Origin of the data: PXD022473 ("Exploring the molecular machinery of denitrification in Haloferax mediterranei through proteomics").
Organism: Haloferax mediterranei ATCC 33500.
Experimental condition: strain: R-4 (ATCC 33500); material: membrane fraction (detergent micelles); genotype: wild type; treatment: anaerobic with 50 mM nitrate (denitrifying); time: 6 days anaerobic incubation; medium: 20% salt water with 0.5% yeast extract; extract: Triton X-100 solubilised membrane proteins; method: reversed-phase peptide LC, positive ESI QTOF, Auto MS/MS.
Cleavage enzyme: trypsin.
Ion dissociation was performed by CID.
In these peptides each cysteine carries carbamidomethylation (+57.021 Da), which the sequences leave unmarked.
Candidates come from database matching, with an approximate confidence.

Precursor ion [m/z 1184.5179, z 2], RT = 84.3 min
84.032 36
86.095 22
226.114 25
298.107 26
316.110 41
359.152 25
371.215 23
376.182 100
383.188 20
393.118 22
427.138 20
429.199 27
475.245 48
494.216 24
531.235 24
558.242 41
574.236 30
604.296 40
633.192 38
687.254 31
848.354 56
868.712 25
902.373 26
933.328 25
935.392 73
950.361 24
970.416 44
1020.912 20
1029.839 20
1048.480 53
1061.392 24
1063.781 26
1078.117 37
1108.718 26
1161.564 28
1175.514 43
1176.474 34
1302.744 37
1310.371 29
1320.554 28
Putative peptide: EGEIEM[Oxidation]DMQQILSDEEVNDK 80%; EGEIEMDM[Oxidation]QQILSDEEVNDK 20%
Protein: (2Fe-2S)-binding protein (fdx, I3R8W4)
Location: 78-97
Taxon: Haloferax mediterranei
Observed mass: 2367.021 Da
What each peak is under the best match:
84.032 36 none
86.095 22 imm. L/I
226.114 25 none
298.107 26 b3-H2O
316.110 41 b3
359.152 25 y3-NH3
371.215 23 none
376.182 100 y3
383.188 20 none
393.118 22 none
427.138 20 none
429.199 27 b4
475.245 48 y4
494.216 24 none
531.235 24 none
558.242 41 b5
574.236 30 none
604.296 40 y5
633.192 38 none
687.254 31 b6-H2O
848.354 56 y7
868.712 25 none
902.373 26 none
933.328 25 b8-H2O
935.392 73 y8
950.361 24 none
970.416 44 y16²⁺
1020.912 20 none
1029.839 20 none
1048.480 53 y9
1061.392 24 b9-H2O
1063.781 26 none
1078.117 37 none
1108.718 26 none
1161.564 28 y10
1175.514 43 parent-H2O²⁺
1176.474 34 none
1302.744 37 none
1310.371 29 none
1320.554 28 b11